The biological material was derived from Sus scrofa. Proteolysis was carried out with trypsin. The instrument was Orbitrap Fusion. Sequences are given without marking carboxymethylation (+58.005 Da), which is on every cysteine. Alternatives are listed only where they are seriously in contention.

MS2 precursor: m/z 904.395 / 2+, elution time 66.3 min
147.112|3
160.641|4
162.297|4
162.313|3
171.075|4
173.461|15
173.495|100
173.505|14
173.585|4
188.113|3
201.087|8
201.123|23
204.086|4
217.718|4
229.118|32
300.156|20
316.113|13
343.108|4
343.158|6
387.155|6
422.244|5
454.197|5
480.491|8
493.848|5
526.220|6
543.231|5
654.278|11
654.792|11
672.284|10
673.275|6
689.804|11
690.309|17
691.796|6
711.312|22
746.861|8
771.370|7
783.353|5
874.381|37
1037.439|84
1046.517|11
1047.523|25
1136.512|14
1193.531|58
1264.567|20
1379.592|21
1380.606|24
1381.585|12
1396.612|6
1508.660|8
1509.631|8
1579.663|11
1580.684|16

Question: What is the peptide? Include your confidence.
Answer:
  VEAEDAGVYYCQQFK	confident

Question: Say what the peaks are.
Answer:
  1037.439 y7
  1193.531 y9
  874.381 y6
  229.118 b2
  1380.606 y11 M+1
  201.123 a2
  711.312 y5
  1379.592 y11
  1264.567 y10
  300.156 b3
  690.309 y11++
  1136.512 y8
  316.113 AED internal
  654.278 b7-H2O
  1579.663 y13
  672.284 b7
  201.087 EA internal
  526.220 b5-H2O
  422.244 y3
  147.112 y1